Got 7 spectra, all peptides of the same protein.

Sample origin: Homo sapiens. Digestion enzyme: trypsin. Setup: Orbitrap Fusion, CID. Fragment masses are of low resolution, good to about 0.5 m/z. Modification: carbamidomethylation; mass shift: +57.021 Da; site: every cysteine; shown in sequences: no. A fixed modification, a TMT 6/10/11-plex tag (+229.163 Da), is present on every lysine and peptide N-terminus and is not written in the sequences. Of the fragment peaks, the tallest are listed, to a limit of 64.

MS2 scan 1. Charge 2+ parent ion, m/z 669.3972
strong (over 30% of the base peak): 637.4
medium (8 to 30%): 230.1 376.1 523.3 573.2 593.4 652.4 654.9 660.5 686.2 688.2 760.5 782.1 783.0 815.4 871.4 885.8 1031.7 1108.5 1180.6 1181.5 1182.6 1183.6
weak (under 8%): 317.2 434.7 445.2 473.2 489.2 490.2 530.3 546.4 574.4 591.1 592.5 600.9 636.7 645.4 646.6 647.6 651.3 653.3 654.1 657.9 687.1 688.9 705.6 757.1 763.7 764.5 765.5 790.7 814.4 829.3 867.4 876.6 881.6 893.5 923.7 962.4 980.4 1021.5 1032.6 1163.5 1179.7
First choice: SQQLEFK
How sure: high, 99%
Alternative assignments: none in contention
Peaks accounted for:
mz,ion
317.2,b1
376.1,y1
445.2,b2
523.3,y2
573.2,b3
652.4,y3
653.3,y3 13C
660.5,parent-H2O²⁺
686.2,b4
687.1,b4 13C
765.5,y4
815.4,b5
893.5,y5
962.4,b6
1021.5,y6

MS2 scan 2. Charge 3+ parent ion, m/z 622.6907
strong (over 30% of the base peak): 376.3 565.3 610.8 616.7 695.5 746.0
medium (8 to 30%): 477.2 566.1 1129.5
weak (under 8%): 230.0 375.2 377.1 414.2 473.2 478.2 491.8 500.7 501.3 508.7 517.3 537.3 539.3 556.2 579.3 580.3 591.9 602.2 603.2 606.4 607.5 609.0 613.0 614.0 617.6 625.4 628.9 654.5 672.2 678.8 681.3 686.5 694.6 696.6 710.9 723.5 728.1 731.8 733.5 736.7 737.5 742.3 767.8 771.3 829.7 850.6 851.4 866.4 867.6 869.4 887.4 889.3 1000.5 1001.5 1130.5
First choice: ALSPSDSLEIFTK
How sure: high, 99%
Alternative assignments: none in contention
Peaks accounted for:
mz,ion
376.3,y1
377.1,y1 13C
477.2,y2
478.2,y2 13C
491.8,b8-H2O²⁺
500.7,b8²⁺
501.3,b3
565.3,b9²⁺
606.4,y3-H2O
607.5,y3-H2O 13C
616.7,parent-H2O³⁺
686.5,b11-H2O²⁺
695.5,b11²⁺
737.5,y4
746.0,b12²⁺
866.4,y5
867.6,y5 13C
869.4,b7-H2O
887.4,b7
1000.5,b8
1001.5,b8 13C
1129.5,b9
1130.5,b9 13C

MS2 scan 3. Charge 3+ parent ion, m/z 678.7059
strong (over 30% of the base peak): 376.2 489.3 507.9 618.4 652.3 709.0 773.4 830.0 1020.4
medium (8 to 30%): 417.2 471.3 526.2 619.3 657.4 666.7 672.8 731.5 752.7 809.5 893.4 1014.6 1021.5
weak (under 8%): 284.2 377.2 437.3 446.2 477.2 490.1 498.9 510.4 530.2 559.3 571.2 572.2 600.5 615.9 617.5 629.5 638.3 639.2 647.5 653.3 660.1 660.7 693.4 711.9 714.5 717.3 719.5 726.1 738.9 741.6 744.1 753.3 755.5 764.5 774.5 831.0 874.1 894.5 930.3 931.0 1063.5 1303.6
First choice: NPSFSEEPWLEIK
How sure: high, 99%
Alternative assignments: none in contention
Peaks accounted for:
mz,ion
376.2,y1
377.2,y1 13C
437.3,b6-H2O²⁺
446.2,b6²⁺
471.3,y2-H2O
489.3,y2
490.1,y2 13C
507.9,y6²⁺
559.3,b8²⁺
618.4,y3
619.3,y3 13C
652.3,b9²⁺
657.4,b4-H2O
672.8,parent-H2O³⁺
709.0,b10²⁺
731.5,y4
773.4,b11²⁺
830.0,b12²⁺
1014.6,y6
1020.4,b7
1021.5,b7 13C
1303.6,b9

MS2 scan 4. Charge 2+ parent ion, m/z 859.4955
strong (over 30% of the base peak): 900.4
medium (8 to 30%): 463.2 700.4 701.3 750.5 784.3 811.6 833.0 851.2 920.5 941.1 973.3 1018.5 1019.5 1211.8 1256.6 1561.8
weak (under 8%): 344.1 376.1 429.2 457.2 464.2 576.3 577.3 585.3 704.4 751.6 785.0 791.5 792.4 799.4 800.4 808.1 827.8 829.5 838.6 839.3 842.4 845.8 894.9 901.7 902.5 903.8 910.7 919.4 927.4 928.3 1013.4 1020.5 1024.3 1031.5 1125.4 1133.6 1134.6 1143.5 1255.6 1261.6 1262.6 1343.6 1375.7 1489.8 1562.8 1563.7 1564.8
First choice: NIQDVQSQISK
How sure: high, 99%
Alternative assignments: none in contention
Peaks accounted for:
mz,ion
344.1,b1
376.1,y1
429.2,a2
457.2,b2
463.2,y2
576.3,y3
585.3,b3
700.4,b4
701.3,b4 13C
704.4,y4
791.5,y5
799.4,b5
851.2,parent-NH3²⁺
902.5,y6-NH3
919.4,y6
927.4,b6
928.3,b6 13C
1018.5,y7
1133.6,y8
1255.6,b9
1261.6,y9

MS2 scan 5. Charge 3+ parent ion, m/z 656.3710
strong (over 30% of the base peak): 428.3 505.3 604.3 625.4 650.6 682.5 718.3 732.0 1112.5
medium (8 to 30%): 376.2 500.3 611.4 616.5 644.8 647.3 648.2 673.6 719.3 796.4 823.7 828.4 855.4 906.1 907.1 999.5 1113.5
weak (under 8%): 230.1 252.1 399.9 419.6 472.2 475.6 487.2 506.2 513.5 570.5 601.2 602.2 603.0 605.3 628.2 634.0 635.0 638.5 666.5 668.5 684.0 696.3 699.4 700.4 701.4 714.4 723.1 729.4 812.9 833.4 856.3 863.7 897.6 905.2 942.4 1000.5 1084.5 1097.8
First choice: IEEINNGLHNVEK
How sure: high, 99%
Alternative assignments: none in contention
Peaks accounted for:
mz,ion
376.2,y1
428.3,y5²⁺
472.2,b2
487.2,y2-H2O
500.3,b7²⁺
505.3,y2
506.2,y2 13C
570.5,y8²⁺
601.2,b3
602.2,b3 13C
604.3,y3
605.3,y3 13C
616.5,b9-H2O²⁺
625.4,b9²⁺
650.6,parent-H2O³⁺
682.5,b10²⁺
684.0,y10²⁺
696.3,b4-H2O
700.4,y4-H2O
714.4,b4
718.3,y4
719.3,y4 13C
732.0,b11²⁺
796.4,b12²⁺
812.9,y12²⁺
828.4,b5
855.4,y5
856.3,y5 13C
942.4,b6
999.5,b7
1000.5,b7 13C
1112.5,b8
1113.5,b8 13C

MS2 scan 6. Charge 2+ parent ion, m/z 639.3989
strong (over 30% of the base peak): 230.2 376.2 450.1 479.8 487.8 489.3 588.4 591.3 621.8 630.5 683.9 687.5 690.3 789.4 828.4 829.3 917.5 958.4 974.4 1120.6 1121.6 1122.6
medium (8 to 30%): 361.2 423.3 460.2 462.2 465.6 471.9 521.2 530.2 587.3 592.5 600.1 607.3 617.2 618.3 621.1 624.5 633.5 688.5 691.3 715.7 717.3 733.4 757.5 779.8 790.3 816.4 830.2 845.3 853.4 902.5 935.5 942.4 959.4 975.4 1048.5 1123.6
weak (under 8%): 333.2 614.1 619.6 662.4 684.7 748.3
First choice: MTEVVLK
How sure: high, 99%
Alternative assignments: none in contention
Peaks accounted for:
mz,ion
333.2,a1
361.2,b1
376.2,y1
462.2,b2
489.3,y2
588.4,y3
591.3,b3
592.5,b3 13C
630.5,parent-H2O²⁺
662.4,a4
687.5,y4
688.5,y4 13C
690.3,b4
691.3,b4 13C
789.4,b5
790.3,b5 13C
816.4,y5
902.5,b6
917.5,y6

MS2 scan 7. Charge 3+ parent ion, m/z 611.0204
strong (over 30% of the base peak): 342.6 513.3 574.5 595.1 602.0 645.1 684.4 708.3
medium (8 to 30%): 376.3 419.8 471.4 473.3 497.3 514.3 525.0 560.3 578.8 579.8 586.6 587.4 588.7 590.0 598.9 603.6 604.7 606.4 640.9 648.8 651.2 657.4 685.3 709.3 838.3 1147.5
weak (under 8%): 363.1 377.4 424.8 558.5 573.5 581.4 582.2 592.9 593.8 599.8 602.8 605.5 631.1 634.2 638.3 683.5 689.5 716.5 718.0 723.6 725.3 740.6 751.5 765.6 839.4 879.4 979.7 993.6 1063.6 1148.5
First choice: DENHLPLVPPNK
How sure: high, 99%
Alternative assignments: none in contention
Peaks accounted for:
mz,ion
342.6,y4²⁺
363.1,b4²⁺
376.3,y1
377.4,y1 13C
419.8,b5²⁺
473.3,y2-NH3
497.3,y7²⁺
525.0,b7²⁺
560.3,a3
574.5,b8²⁺
684.4,y4
685.3,y4 13C
708.3,b4-NH3
709.3,b4-NH3 13C
725.3,b4
838.3,b5
839.4,b5 13C
993.6,y7
1147.5,b8
1148.5,b8 13C

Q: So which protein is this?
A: Nesprin-2 (SYNE2, Q8WXH0).